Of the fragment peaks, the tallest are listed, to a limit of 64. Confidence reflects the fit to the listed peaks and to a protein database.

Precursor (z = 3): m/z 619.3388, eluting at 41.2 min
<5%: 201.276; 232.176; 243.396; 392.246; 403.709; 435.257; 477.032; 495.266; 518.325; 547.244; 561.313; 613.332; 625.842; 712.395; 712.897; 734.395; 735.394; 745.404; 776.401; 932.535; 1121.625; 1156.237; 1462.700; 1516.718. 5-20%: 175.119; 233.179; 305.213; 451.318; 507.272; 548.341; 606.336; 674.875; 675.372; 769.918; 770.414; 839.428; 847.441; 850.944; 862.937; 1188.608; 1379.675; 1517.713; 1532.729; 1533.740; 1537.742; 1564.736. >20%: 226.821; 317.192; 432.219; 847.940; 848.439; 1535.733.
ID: [TMTpro]-SDVQ[Deamidated]AAK[TMTpro]DDAAR (confidence 0.99)
PTMs: a TMTpro tag on the N-terminus, deamidation on Q4 and a TMTpro tag on K7
Calculated mass: 1854.9933 Da
Precursor mass error: +0.7 ppm
Intensity explained: 28%
Cleavages seen: 8 of 11
Neutral mass: 1854.995 Da
Stretches of unproven order: A5-K7
Marked peaks:
| m/z | ion |
|---|---|
| 175.12 | y1 |
| 317.19 | y3 |
| 432.22 | y4 |
| 547.24 | y5 |
| 1121.63 | y8 |
| 561.31 | y8(2+) |
| 625.84 | y9(2+) |
| 675.37 | y10(2+) |
| 392.25 | b1 |
| 507.27 | b2 |
| 606.34 | b3 |
| 735.39 | b4 |
| 712.90 | b8(2+) |
| 770.41 | b9(2+) |
| 613.33 | p-H2O(3+) |
| 734.40 | internal AK[TMTpro]DD |
| 305.21 | tag ion |

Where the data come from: The sample was digested using trypsin. Spectra were acquired on Orbitrap Fusion Lumos.